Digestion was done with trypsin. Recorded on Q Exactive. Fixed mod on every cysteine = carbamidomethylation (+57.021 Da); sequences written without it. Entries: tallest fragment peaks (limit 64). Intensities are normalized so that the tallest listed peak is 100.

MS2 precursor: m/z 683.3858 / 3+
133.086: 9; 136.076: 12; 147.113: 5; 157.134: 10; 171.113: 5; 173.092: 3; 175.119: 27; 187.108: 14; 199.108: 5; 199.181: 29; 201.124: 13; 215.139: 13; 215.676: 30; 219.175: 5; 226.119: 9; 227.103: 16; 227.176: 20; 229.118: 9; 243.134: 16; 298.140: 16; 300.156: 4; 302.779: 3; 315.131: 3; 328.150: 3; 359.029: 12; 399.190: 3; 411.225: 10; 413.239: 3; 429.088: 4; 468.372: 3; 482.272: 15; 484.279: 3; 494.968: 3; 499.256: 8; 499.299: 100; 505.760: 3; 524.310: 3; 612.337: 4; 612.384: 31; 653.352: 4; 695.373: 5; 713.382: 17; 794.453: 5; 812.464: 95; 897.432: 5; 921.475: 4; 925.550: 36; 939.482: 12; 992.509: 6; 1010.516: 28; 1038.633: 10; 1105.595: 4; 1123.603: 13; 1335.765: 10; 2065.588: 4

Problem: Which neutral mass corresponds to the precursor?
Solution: 2047.136 Da, which is the difference m/z − 1.00728 multiplied by 3.

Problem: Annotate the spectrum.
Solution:
175.119,y1 +R
499.299,y4 +PQV
612.384,y5 +L
812.464,y7 +EA
925.550,y8 +I
1038.633,y9 +L
1335.765,y12 +PEA
227.176,b2 +IL
413.239,b4 +AD
484.279,b5 +A
612.337,b7 +GA
713.382,b8 +T
939.482,b10 +PE
1010.516,b11 +A
1123.603,b12 +L
482.272,y4-NH3
794.453,y7-H2O
695.373,b8-H2O
921.475,b10-H2O
992.509,b11-H2O
1105.595,b12-H2O
199.181,a2
171.113,int TP-CO
173.092,int AT
199.108,int TP
215.139,int IE-CO
226.119,int PQ
227.103,int PE
243.134,int IE
298.140,int PEA
300.156,int LAD
315.131,int ADAG
328.150,int TPE
399.190,int ATPE
411.225,int PEAL
524.310,int PEALI
653.352,int PEALIE

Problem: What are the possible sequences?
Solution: {"ILADAGATPEALIEALPQVR": "99%"}

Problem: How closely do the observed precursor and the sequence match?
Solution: m/z (calc) = 683.3844; error = +2.1 ppm.

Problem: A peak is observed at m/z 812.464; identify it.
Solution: m/z 812.464 is labelled y7, which refers to the last 7 residues (EALPQVR), charge 1+.

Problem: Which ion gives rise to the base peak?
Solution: m/z: 499.299 | Ion: y4 | Description: the last 4 residues (PQVR), charge 1+